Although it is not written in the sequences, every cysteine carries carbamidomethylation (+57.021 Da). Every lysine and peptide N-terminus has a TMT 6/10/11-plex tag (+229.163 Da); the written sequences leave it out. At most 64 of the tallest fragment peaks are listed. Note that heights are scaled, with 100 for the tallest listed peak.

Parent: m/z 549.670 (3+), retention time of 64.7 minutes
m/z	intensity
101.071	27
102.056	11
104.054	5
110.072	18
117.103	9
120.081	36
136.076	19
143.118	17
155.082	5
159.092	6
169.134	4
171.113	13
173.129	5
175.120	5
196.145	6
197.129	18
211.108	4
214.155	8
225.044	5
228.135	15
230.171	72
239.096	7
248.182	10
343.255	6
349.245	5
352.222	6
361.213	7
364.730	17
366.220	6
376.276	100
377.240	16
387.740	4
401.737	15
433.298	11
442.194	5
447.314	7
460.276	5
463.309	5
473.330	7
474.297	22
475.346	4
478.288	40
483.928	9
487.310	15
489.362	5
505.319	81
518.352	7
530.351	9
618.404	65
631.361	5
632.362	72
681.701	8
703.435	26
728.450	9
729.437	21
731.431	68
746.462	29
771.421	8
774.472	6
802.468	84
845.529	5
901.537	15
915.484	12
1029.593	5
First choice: FTPGVAVQLEK
Reliability: near certain, 99%
Modified residues: only the fixed ones | Formula: C71[13C]8H129N15[15N]2O20 | Calculated mass: 1645.9809 Da | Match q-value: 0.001 | Protein match: Small nuclear ribonucleoprotein polypeptide A' (SNRPA1, I3JZQ4) | Residues: 181-191 | Neutral mass: 1645.988 Da | Cleavage: one end was not made by the enzyme | Stretches of unproven order: P3-G4
Peak labels: 376.276 is y1, 505.319 is y2, 618.404 is y3, 746.462 is y4, 845.529 is y5, 377.240 is b1, 478.288 is b2, 632.362 is b4, 731.431 is b5, 802.468 is b6, 901.537 is b7, 1029.593 is b8, 487.310 is y2-18, 728.450 is y4-18, 729.437 is y4-17, 364.730 is y4-18(2+), 460.276 is b2-18, 349.245 is a1, 703.435 is a5, 774.472 is a6, 143.118 is int VA-28, 155.082 is int PG, 171.113 is int VA, 228.135 is int VQ, 101.071 is imm(Q), 102.056 is imm(E), 120.081 is imm(F), 230.171 is cleaved tag

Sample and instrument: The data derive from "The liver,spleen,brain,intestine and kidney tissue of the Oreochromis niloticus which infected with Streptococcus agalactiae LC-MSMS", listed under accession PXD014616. Organism of origin: Oreochromis niloticus niloticus. Conditions of this sample: fraction: 5. The proteins underwent trypsin digestion. Peptides were fragmented with HCD and the spectra were recorded on Q Exactive.